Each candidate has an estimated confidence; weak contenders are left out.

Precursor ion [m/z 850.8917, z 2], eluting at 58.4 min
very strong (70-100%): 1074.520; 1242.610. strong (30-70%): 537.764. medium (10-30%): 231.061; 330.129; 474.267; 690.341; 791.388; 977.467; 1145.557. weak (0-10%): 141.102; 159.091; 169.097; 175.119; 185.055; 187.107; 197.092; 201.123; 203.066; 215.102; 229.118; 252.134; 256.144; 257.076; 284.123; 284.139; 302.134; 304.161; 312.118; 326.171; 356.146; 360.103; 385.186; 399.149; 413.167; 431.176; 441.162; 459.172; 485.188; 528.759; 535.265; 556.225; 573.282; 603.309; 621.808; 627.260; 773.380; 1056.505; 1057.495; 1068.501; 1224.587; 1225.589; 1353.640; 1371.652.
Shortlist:
* DDVEPAPWTSEGIER: high
Modifications: none; Chemical formula: C73H109N19O28; Theoretical neutral mass: 1699.7689 Da; Mass error: -0.1 ppm; Intensity explained: 95%; Backbone bonds with an ion: 12 of 14; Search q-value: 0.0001; Organism: Mus musculus; Measured neutral mass: 1699.769 Da; Order not shown by the fragments: G12-I13
Peak labels: 141.102 is internal PA-CO | 159.091 is immonium W | 169.097 is internal PA | 175.119 is y1 | 187.107 is internal DV-CO | 201.123 is internal VE-CO | 203.066 is a2 | 215.102 is internal DV | 229.118 is internal VE | 231.061 is b2 | 256.144 is internal PW-CO | 284.139 is internal PW | 302.134 is a3 | 304.161 is y2 | 312.118 is b3-H2O | 326.171 is internal VEP | 330.129 is b3 | 385.186 is internal PWT | 431.176 is a4 | 441.162 is b4-H2O | 459.172 is b4 | 474.267 is y4 | 528.759 is y9-H2O++ | 537.764 is y9++ | 556.225 is b5 | 573.282 is y10++ | 603.309 is y5 | 621.808 is y11++ | 627.260 is b6 | 690.341 is y6 | 773.380 is y7-H2O | 791.388 is y7 | 977.467 is y8 | 1056.505 is y9-H2O | 1057.495 is y9-NH3 | 1074.520 is y9 | 1145.557 is y10 | 1225.589 is y11-NH3 | 1242.610 is y11 | 1353.640 is y12-H2O | 1371.652 is y12

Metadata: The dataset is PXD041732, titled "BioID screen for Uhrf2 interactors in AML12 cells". The sample analysed here came from Mus musculus. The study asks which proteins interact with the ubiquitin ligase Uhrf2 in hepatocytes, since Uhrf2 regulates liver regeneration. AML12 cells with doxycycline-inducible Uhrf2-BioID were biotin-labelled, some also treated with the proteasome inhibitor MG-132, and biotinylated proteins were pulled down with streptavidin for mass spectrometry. Cleaved with trypsin. For these measurements the instrument was Q Exactive HF.